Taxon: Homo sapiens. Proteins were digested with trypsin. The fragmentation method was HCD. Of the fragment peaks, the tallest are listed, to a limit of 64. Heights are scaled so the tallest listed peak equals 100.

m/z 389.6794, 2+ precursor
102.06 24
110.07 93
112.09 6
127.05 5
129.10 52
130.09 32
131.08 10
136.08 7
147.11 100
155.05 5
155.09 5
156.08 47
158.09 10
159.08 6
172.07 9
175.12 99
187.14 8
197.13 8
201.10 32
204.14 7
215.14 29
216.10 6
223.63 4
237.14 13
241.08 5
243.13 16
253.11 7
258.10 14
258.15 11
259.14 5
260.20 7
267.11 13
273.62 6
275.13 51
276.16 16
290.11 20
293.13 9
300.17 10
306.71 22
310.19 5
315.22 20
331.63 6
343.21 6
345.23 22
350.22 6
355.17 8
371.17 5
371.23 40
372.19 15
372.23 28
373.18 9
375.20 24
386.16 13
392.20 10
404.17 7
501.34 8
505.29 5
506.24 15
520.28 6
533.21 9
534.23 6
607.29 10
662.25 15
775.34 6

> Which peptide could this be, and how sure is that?
GNTMAER - 90%

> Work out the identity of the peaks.
175.12 [y1], 375.20 [y3], 506.24 [y4], 607.29 [y5], 172.07 [b2], 158.09 [y1-NH3], 155.05 [b2-NH3], 102.06 [immonium E], 112.09 [immonium R-NH3]